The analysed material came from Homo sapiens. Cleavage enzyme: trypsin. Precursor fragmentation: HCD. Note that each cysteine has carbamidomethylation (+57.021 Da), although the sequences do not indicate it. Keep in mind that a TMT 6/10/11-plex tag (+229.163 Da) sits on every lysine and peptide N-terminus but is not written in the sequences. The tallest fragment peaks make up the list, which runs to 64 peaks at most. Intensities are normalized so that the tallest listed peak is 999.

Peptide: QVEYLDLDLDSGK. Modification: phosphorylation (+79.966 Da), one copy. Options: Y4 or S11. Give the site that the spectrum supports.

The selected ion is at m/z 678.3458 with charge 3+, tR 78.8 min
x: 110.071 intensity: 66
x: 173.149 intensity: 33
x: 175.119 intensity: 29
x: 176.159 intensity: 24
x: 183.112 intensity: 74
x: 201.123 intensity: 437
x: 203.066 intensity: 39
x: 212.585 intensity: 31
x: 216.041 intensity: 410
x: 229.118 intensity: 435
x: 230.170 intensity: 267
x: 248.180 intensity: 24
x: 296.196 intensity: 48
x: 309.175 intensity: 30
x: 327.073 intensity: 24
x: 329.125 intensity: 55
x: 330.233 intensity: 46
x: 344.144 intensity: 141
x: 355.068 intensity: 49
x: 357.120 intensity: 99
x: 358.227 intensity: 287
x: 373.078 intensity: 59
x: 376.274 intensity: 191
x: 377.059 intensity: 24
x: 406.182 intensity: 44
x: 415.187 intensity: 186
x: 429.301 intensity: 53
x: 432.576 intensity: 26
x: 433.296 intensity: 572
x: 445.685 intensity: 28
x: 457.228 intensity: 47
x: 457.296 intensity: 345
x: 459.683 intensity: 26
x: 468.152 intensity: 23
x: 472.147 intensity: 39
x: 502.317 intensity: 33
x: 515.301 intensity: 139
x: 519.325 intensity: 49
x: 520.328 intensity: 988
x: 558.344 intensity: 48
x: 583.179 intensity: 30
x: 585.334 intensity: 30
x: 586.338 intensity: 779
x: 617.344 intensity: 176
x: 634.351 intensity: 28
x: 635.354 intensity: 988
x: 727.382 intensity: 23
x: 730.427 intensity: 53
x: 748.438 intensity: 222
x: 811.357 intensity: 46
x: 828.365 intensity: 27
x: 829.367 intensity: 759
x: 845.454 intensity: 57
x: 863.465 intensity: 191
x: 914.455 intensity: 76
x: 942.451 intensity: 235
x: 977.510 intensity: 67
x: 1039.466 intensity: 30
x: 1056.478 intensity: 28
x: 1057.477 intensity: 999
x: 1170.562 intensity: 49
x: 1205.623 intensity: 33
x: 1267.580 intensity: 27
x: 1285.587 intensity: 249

The ion evidence from y(3) at 520.328, y(4) at 635.354 and b(6) at 1057.477 matches a modified Y4 and not a modification on S11. The location is Y4: QVEY[+79.9663]LDLDLDSGK.

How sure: 0.99
Peaks accounted for: {"b(6)": 1057.48, "y(3)": 520.33, "y(4)": 635.35, "b(3)": 586.34, "b(4)": 829.37, "y(2)": 433.30, "int(VE-CO)": 201.12, "int(VE)": 229.12, "imm(Y(ph))": 216.04, "b(2)": 457.30, "b(1)": 358.23, "tag ion": 230.17, "b(8)": 1285.59, "b(5)": 942.45, "y(5)": 748.44, "y(1)": 376.27, "y(6)": 863.47, "y(4)-H2O": 617.34, "int(DLD)": 344.14, "int(Y[+79.9663]L)": 357.12, "a(5)": 914.46, "int(EY[+79.9663])": 373.08, "y(6)-H2O": 845.45, "int(Y[+79.9663]L-CO)": 329.13, "a(2)": 429.30, "y(5)-H2O": 730.43, "b(7)": 1170.56, "int(EY[+79.9663]-H2O)": 355.07, "a(3)": 558.34, "int(LDLD)": 457.23, "b(4)-H2O": 811.36, "a(1)": 330.23, "int(VEY[+79.9663])": 472.15, "int(DS)": 203.07, "y(3)-H2O": 502.32, "b(6)-H2O": 1039.47, "y(4)-H2O 2+": 309.18, "b(8)-H2O": 1267.58}